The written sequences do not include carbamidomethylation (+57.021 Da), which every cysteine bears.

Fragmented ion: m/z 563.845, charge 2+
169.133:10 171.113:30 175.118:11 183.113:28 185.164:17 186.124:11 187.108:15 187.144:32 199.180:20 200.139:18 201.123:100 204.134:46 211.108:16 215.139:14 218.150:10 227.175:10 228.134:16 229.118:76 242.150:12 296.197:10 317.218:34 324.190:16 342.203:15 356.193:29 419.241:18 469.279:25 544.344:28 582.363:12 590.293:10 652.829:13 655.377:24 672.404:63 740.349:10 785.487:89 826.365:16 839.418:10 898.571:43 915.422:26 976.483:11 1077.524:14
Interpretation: EVILQNIIGK - secure
Intensity explained: 73%; Bond coverage: 6 of 9; Source protein: Tetratricopeptide repeat protein (aq_1989, O67796); Protein's organism: Aquifex aeolicus; Neutral mass: 1125.675 Da
Ion assignments:
- int IG, 171.11
- y2-H2O, 186.12
- y2-NH3, 187.11
- int IL-CO, 199.18
- int NI-CO, 200.14
- a2, 201.12
- y2, 204.13
- b2-H2O, 211.11
- int IL, 227.18
- int NI, 228.13
- b2, 229.12
- int LQ, 242.15
- y3, 317.22
- b3-H2O, 324.19
- b3, 342.20
- int LQN, 356.19
- int ILQN, 469.28
- y5, 544.34
- y6-NH3, 655.38
- y6, 672.40
- y7, 785.49
- y8, 898.57

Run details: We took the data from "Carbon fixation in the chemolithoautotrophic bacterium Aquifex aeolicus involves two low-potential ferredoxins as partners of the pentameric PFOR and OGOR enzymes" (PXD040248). In terms of species, the sample is from Aquifex aeolicus. Conditions of this sample: strain: VF5; material: cells; medium: SME mineral medium with thiosulfate under H2/CO2; time: late exponential phase; extract: total protein extract (5% SDS), S-Trap digestion. Cleavage enzyme: trypsin. MS2 spectra: HCD, acquired on Q Exactive.